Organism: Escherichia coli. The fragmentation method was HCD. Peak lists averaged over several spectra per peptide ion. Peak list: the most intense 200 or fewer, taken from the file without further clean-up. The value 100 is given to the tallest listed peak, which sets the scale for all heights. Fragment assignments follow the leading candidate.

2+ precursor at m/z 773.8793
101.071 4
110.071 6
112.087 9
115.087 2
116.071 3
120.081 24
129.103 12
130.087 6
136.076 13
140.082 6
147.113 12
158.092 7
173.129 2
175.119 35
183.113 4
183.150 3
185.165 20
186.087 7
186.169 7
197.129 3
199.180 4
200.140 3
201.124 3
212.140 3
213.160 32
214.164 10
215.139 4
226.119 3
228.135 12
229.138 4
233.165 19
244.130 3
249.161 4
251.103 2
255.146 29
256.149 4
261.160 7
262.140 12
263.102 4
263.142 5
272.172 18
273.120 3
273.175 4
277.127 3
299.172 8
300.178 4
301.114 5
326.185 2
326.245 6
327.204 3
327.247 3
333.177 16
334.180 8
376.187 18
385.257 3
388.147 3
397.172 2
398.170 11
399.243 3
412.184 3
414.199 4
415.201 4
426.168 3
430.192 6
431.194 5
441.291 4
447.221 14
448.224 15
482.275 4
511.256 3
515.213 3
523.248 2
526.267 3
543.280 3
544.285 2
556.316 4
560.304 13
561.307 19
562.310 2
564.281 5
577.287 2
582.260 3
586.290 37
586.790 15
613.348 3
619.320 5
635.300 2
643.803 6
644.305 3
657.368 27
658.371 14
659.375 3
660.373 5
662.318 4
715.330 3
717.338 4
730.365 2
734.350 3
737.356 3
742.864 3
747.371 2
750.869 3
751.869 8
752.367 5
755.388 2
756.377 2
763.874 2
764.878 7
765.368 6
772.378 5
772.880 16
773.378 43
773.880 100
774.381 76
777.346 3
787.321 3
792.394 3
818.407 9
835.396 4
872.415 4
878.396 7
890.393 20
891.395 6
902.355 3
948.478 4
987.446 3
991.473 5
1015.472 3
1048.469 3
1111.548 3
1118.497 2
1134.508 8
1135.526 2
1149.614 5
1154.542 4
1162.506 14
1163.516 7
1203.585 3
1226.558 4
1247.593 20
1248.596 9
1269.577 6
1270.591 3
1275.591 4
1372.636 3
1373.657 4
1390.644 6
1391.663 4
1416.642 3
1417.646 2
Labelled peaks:
m/z 175.119: y1 +R
m/z 272.172: y2 +P
m/z 385.257: y3 +L
m/z 556.316: y5 +GN
m/z 657.368: y6 +T
m/z 586.290: y10²⁺
m/z 643.803: y11²⁺ +D
m/z 717.338: y12²⁺ +F
m/z 261.160: b2 +LF
m/z 376.187: b3 +D
m/z 890.393: b7
m/z 1048.469: b9 +TG
m/z 1162.506: b10 +N
m/z 1275.591: b11 +L
m/z 1372.636: b12 +P
m/z 158.092: y1-NH3
m/z 255.146: y2-NH3
m/z 482.275: y4-NH3
m/z 777.346: y7-NH3
m/z 878.396: y8-NH3
m/z 1154.542: y10-NH3
m/z 577.287: y10-H2O²⁺
m/z 1269.577: y11-NH3
m/z 1416.642: y12-NH3
m/z 233.165: a2
m/z 1134.508: a10
m/z 1247.593: a11
m/z 764.878: precursor-H2O²⁺
m/z 765.368: precursor-NH3²⁺
m/z 773.880: precursor²⁺
m/z 197.129: int LT-H2O
m/z 200.140: int NL-CO
m/z 215.139: int LT
m/z 228.135: int NL
m/z 263.102: int FD
m/z 273.120: int TGN
m/z 426.168: int FDY
m/z 515.213: int YLTD(+21.98)
m/z 112.087: immonium R-NH3
m/z 120.081: immonium F
m/z 136.076: immonium Y
m/z 229.138: int NL iso1
m/z 256.149: y2-NH3 iso1
m/z 273.175: y2 iso1
m/z 586.790: y10²⁺ iso1
m/z 644.305: y11²⁺ iso1
m/z 658.371: y6 iso1
m/z 659.375: y6 iso2
m/z 774.381: precursor²⁺ iso1
m/z 891.395: b7 iso1
m/z 1135.526: a10 iso1
m/z 1163.516: b10 iso1
m/z 1248.596: a11 iso1
m/z 1270.591: y11-NH3 iso1
m/z 1373.657: b12 iso1
m/z 1417.646: y12-NH3 iso1
Rank 1: LFDYLTDTGNLPR and a sodium ion in place of a proton (+21.982 Da), position not fixed by the fragments, 99%
Organism: Escherichia coli